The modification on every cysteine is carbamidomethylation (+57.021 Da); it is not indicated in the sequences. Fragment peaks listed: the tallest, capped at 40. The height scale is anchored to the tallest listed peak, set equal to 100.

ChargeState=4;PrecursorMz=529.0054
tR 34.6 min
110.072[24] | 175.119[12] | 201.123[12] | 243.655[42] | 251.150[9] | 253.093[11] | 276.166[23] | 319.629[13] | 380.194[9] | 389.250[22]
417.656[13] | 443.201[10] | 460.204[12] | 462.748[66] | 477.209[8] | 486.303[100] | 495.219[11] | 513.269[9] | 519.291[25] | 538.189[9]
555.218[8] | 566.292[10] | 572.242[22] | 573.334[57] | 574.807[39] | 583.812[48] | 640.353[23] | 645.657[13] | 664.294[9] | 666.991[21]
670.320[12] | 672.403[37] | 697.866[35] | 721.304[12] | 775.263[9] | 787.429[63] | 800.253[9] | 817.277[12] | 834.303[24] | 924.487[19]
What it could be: {"NGRDEM[+15.9949]DIELHDVSPITR": "99%"}
Elemental formula: C86H141N27O33S
Precursor error: +0.9 ppm
Share of listed intensity explained: 87%
Bond coverage: 15 of 17
Source protein: Transient receptor potential cation channel subfamily M member 8 (TRPM8, Q7Z2W7)
Observed mass: 2111.992 Da
Order not shown by the fragments: G2-D4
Marked peaks: imm H 110.072 | y1 175.119 | y4^2+ 243.655 | internal LH 251.150 | internal HD 253.093 | y2 276.166 | internal ELH 380.194 | y3 389.250 | b7^2+ 417.656 | b4 443.201 | y8^2+ 462.748 | y4 486.303 | internal ELHD 495.219 | y9^2+ 519.291 | b5-NH3 555.218 | b5 572.242 | y5 573.334 | y10-H2O^2+ 574.807 | y10^2+ 583.812 | y11^2+ 640.353 | y17^3+ 666.991 | y6 672.403 | y12^2+ 697.866 | b12^2+ 721.304 | y7 787.429 | b7-NH3 817.277 | b7 834.303 | y8 924.487

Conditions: Species: Homo sapiens. Enzyme: trypsin. Fragmentation by HCD.